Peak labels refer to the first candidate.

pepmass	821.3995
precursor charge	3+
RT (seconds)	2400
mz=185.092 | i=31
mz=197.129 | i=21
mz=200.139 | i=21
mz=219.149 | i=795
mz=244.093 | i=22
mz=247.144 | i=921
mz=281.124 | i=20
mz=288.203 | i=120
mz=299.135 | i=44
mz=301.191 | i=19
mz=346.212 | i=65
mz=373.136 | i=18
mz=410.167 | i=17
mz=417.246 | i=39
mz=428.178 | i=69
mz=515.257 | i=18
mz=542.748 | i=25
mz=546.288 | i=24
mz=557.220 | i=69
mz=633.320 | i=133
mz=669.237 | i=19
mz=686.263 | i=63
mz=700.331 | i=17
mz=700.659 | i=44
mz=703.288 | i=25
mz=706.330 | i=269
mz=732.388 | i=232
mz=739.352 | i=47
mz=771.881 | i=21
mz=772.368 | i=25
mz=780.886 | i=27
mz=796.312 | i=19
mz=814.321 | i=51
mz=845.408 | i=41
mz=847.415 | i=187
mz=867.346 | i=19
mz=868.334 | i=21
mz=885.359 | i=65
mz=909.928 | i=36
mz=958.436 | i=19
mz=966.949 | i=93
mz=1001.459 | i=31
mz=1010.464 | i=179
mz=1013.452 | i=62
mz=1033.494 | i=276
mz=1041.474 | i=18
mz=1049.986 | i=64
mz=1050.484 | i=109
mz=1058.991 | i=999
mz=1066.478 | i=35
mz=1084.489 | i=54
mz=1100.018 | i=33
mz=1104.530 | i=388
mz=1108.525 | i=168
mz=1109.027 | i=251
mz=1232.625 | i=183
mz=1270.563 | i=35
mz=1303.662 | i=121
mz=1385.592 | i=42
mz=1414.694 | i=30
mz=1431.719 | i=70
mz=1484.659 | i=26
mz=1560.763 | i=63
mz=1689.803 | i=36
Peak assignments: 288.20 (y2 +LR), 417.25 (y3 +E), 546.29 (y4 +E), 633.32 (y5 +S), 732.39 (y6 +V), 847.42 (y7 +D), 1033.49 (y8 +W), 1104.53 (y9 +A), 1232.63 (y10 +K), 1303.66 (y11 +A), 1431.72 (y12 +Q), 1560.76 (y13 +E), 780.89 (y13²⁺), 1689.80 (y14 +E), 845.41 (y14²⁺), 909.93 (y15²⁺ +E), 966.95 (y16²⁺ +N), 1010.46 (y17²⁺ +S), 1058.99 (y18²⁺ +P), 706.33 (y18³⁺), 1108.53 (y19²⁺ +V), 739.35 (y19³⁺), 247.14 (b2 +FV), 346.21 (b3 +V), 1414.69 (y12-NH3), 771.88 (y13-H2O²⁺), 772.37 (y13-NH3²⁺), 958.44 (y16-NH3²⁺), 1001.46 (y17-H2O²⁺), 1049.99 (y18-H2O²⁺), 1050.48 (y18-NH3²⁺), 1100.02 (y19-NH3²⁺), 1013.45 (b9-H2O), 219.15 (a2), 185.09 (internal PS), 197.13 (internal VP), 200.14 (internal AK), 244.09 (internal NE), 281.12 (internal PSN-H2O), 299.14 (internal PSN), 373.14 (internal NEE), 428.18 (internal PSNE), 557.22 (internal PSNEE), 686.26 (internal PSNEEE), 1109.03 (y19²⁺ iso1)
Proposed peptide: FVVPSNEEEQAKAWDVSEELR (prob. 99%)
Precursor error: +0.2 ppm
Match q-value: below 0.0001
Protein: Calcofluor white hypersensitive protein (CTHT_0020100, G0S388)
Protein positions: 903-923
Taxon: Chaetomium thermophilum
Stretches of unproven order: F1-V2, L20-R21

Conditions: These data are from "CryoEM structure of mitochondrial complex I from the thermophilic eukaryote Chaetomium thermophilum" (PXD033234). The sample material stems from Thermochaetoides thermophila. Experimental condition: material: purified mitochondrial complex I. Proteins were cut into peptides with trypsin. Acquisition details: instrument Orbitrap Fusion Lumos, fragmentation HCD.